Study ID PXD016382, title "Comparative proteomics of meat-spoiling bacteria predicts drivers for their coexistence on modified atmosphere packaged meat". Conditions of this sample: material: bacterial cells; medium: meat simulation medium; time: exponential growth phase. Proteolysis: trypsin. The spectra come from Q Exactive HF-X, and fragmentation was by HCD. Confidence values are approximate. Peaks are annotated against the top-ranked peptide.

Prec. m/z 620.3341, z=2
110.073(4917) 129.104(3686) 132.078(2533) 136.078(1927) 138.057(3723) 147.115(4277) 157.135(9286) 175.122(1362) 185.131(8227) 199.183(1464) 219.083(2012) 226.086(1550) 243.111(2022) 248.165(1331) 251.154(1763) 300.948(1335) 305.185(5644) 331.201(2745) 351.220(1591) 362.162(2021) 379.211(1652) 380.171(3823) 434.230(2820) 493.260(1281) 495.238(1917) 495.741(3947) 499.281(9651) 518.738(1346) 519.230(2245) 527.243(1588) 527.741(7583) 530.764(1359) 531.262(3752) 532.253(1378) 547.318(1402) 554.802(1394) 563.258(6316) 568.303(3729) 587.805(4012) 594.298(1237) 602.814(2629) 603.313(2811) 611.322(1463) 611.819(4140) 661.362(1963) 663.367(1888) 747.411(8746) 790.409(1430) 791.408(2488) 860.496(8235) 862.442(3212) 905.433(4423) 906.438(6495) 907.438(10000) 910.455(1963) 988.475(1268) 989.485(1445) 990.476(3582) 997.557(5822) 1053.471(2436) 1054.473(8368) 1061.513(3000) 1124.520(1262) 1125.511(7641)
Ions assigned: 110.07 [Imm-H]; 175.12 [y1]; 226.09 [b2-NH3]; 243.11 [b2]; 362.16 [b3-H2O]; 379.21 [internal QHL]; 380.17 [b3]; 493.26 [b4]; 499.28 [y8²⁺]; 554.80 [y9-NH3²⁺]; 611.32 [precursor-H2O²⁺]; 611.82 [precursor-NH3²⁺]; 747.41 [y6]; 860.50 [y7]; 997.56 [y8]
Candidate sequences:
  NQHLTEQLTR: 99%
Formula: C51H86N18O18
Mass error: +13.6 ppm
Intensity explained: 26%
Bond coverage: 4 of 9
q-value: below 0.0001
Residues whose order the peaks leave open: N1-Q2, T5-T9
Further peaks fit a co-eluting peptide: IAM(+15.99)DENLEGTK/2 at m/z 618.80, with 147.12 [y1]; 185.13 [b2]; 248.17 [y2]; 305.19 [y3]; 434.23 [y4]; 547.32 [y5]; 661.36 [y6]; 790.41 [y7]; 905.43 [y8]